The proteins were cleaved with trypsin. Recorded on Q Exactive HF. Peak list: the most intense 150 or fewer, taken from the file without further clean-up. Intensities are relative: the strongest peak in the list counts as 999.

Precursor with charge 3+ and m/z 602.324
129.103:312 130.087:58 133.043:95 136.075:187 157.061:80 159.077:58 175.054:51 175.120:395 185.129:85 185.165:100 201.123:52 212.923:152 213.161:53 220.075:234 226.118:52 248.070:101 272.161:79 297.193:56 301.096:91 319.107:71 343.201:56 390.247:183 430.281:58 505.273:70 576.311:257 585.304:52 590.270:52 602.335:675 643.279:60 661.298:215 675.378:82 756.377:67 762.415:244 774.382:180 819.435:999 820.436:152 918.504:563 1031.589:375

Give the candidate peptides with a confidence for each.
1. C(cam)SAASLAILVGSVADSKR (99%)

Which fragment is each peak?
819.435 → y8
918.504 → y9
175.120 → y1
1031.589 → y10
576.311 → y5
762.415 → y7
220.075 → a2
661.298 → b7
390.247 → y3
774.382 → b8
820.436 → y8 13C
248.070 → b2
185.165 → int. LV-CO
133.043 → a1
301.096 → b3-H2O
185.129 → int. LA
675.378 → y6
272.161 → int. ASL
319.107 → b3
505.273 → y4
756.377 → b8-H2O
159.077 → int. SA
343.201 → int. AASL
213.161 → int. LV
201.123 → int. SL

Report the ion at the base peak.
The signal at m/z 819.435 is annotated y8: the last 8 residues (GSVADSKR), charge 1+.

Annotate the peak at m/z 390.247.
Peak m/z 390.247 -> y3: the last 3 residues (SKR), charge 1+.